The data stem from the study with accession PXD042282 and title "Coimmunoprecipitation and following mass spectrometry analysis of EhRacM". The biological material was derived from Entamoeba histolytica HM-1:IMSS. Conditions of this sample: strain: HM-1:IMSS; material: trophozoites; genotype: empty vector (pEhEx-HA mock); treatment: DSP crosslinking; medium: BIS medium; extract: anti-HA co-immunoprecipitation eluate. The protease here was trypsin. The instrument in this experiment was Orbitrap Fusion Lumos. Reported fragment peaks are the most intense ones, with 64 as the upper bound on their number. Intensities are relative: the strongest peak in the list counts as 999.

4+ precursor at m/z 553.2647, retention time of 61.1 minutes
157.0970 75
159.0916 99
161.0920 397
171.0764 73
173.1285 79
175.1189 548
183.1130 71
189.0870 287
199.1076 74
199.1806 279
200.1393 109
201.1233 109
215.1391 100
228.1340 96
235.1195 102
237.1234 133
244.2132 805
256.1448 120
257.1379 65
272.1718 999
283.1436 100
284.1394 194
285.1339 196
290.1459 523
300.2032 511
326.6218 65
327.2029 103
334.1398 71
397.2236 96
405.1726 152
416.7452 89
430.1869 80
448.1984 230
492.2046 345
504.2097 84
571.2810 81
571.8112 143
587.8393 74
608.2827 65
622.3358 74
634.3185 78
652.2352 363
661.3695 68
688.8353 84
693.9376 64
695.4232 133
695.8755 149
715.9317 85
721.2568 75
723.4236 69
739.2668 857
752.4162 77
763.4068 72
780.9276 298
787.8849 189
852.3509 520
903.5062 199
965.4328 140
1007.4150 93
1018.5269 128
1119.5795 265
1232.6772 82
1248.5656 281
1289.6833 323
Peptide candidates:
- STYFHPTKPWILSC[+57.0215]SDDR (firm)
Mass error: +1.6 ppm | Matched intensity: 53% | Bond coverage: 13 of 17 | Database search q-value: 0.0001 | Protein: Beta'-coat protein (EHI_118050, C4LYY9) | Organism: Entamoeba histolytica | Neutral mass: 2209.030 Da
Ion assignments:
157.0970 75 unknown
159.0916 99 immonium W
161.0920 397 a2
171.0764 73 b2-H2O
173.1285 79 LS-CO internal
175.1189 548 y1
183.1130 71 LS-H2O internal
189.0870 287 b2
199.1076 74 PT internal
199.1806 279 unknown
200.1393 109 unknown
201.1233 109 LS internal
215.1391 100 unknown
228.1340 96 unknown
235.1195 102 HP internal
237.1234 133 unknown
244.2132 805 unknown
256.1448 120 PW-CO internal
257.1379 65 FH-CO internal
272.1718 999 unknown
283.1436 100 unknown
284.1394 194 PW internal
285.1339 196 FH internal
290.1459 523 y2
300.2032 511 unknown
326.6218 65 y5++
327.2029 103 PTK internal
334.1398 71 b3-H2O
397.2236 96 PWI internal
405.1726 152 y3
416.7452 89 unknown
430.1869 80 unknown
448.1984 230 YFH internal
492.2046 345 y4
504.2097 84 unknown
571.2810 81 y14+++
571.8112 143 unknown
587.8393 74 unknown
608.2827 65 unknown
622.3358 74 unknown
634.3185 78 unknown
652.2352 363 y5
661.3695 68 unknown
688.8353 84 y11++
693.9376 64 unknown
695.4232 133 unknown
695.8755 149 unknown
715.9317 85 unknown
721.2568 75 y6-H2O
723.4236 69 PTKPWI internal
739.2668 857 y6
752.4162 77 unknown
763.4068 72 unknown
780.9276 298 unknown
787.8849 189 y13++
852.3509 520 y7
903.5062 199 unknown
965.4328 140 y8
1007.4150 93 unknown
1018.5269 128 unknown
1119.5795 265 unknown
1232.6772 82 unknown
1248.5656 281 y10
1289.6833 323 unknown